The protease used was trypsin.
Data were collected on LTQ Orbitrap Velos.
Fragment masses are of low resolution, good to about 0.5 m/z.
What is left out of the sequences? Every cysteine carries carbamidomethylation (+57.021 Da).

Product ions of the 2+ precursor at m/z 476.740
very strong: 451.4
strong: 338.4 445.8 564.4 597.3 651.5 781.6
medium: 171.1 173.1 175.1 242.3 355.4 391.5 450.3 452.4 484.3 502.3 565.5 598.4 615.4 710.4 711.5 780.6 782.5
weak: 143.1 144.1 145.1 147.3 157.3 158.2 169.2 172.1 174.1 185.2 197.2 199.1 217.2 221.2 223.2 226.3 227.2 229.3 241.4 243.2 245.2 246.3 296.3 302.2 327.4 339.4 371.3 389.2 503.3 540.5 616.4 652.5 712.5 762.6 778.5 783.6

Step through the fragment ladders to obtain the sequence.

The precursor m/z of 476.740 at charge 2+ translates to a neutral mass of 951.465 Da.

y series, read from the C-terminus, beginning at water plus a proton (19.018):
y1 175.1: +156.1 = R
y2 338.4: +163.3 = Y
y3 451.4: +113.0 = L/I
y4 564.4: +113.0 = L/I
y5 651.5: +87.1 = S
y6 780.6: +129.1 = E
Remaining mass between the last y ion and MH+: 171.9 = a gap consistent with A + T, or D + G

Starting from a proton (1.007), the b series reads from the N-terminus:
b2 173.1: +172.1 = a gap consistent with A + T, or D + G
b3 302.2: +129.1 = E
b4 389.2: +87.0 = S
b5 502.3: +113.1 = L/I
b6 615.4: +113.1 = L/I
b7 778.5: +163.1 = Y
The last b ion falls 156.0 short of MH+ minus water, which corresponds to R

Putting the steps together: [gap 172.1]ESLLYR. This is not a full sequence. Mass does not tell L from I, so L stands for either.

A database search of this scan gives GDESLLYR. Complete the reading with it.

172.1: GD, 172.048 by calculation
Calculated mass 951.466 Da; observed 951.465 Da.

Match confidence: 0.99
Fragment ions: 451.4 y3, 338.4 y2, 597.3 b6-H2O, 651.5 y5, 564.4 y4, 615.4 b6, 502.3 b5, 452.4 y3 iso1, 484.3 b5-H2O, 175.1 y1, 598.4 b6-H2O iso1, 173.1 b2, 780.6 y6, 565.5 y4 iso1, 389.2 b4, 652.5 y5 iso1, 302.2 b3, 616.4 b6 iso1, 778.5 b7, 503.3 b5 iso1, 762.6 y6-H2O